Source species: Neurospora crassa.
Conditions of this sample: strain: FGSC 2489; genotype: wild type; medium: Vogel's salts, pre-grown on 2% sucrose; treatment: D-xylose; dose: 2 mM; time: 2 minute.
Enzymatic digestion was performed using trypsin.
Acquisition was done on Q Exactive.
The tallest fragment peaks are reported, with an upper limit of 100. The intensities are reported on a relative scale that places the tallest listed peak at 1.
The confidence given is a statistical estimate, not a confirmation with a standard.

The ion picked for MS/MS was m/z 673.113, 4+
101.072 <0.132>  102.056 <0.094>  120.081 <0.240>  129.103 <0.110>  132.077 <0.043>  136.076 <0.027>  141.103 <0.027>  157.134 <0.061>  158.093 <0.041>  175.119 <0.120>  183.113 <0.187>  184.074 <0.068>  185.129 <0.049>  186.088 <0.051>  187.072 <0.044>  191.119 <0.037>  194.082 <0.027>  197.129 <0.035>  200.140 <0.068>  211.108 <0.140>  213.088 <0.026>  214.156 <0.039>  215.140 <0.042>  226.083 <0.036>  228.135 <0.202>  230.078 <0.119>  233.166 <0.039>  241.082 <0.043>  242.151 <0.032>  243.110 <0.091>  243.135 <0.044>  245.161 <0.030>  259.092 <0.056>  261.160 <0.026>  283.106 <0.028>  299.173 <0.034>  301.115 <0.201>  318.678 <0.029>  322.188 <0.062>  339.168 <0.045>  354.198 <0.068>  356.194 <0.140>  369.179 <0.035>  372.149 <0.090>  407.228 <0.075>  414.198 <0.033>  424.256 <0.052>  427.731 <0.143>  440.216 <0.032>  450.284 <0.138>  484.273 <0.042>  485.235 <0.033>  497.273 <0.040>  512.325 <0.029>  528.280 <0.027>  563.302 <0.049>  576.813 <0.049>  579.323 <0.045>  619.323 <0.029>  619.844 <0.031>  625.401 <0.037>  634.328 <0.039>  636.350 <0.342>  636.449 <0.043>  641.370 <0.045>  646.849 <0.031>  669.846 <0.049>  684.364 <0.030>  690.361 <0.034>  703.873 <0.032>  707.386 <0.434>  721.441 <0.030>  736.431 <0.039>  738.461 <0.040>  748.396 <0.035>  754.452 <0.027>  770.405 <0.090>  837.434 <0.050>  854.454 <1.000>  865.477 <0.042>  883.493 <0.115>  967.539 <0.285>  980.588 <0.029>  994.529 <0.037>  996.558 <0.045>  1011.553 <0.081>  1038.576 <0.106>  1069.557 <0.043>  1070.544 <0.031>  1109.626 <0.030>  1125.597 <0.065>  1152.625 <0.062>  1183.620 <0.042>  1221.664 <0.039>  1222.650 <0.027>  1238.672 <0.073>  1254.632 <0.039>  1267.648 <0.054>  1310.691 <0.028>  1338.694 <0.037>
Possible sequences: {"LNQILRIEEELADNAIFAGEKFR": "confident"}
Mods: none
Formula: C120H193N33O37
Theoretical neutral mass: 2688.4235 Da
Intensity explained: 72%
Bonds covered: 18 of 22
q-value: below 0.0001
From protein: Enolase (emp-7, Q7RV85)
Species: Neurospora crassa
Observed mass: 2688.423 Da
Fragment assignments: y1+ 175.119, y2+ 322.188, y3+ 450.284, y4+ 579.323, y5+ 636.350, y5++ 318.678, y6+ 707.386, y6++ 354.198, y7+ 854.454, y7++ 427.731, y8+ 967.539, y8++ 484.273, y9+ 1038.576, y10+ 1152.625, y10++ 576.813, y11+ 1267.648, y11++ 634.328, y12+ 1338.694, y12++ 669.846, b2+ 228.135, b3+ 356.194, b6+ 738.461, b8+ 980.588, b9+ 1109.626, b10+ 1238.672, b10++ 619.844, y1-NH3+ 158.093, y5-NH3+ 619.323, y6-NH3+ 690.361, y7-NH3+ 837.434, y21-H2O++ 1222.650, b2-NH3+ 211.108, b3-NH3+ 339.168, b6-NH3+ 721.441, a2+ 200.140, internal LA-CO 157.134, internal LA 185.129, internal NA 186.088, internal AD 187.072, internal QI-CO 214.156, internal IE-CO 215.140, internal DN 230.078, internal IF-CO 233.166, internal EE-H2O 241.082, internal QI 242.151, internal NQ 243.110, internal IE 243.135, internal EE 259.092, internal IF 261.160, internal NAI 299.173, internal ADN 301.115, internal LADN 414.198, internal RIEE 528.280, Q immonium 101.072, E immonium 102.056, F immonium 120.081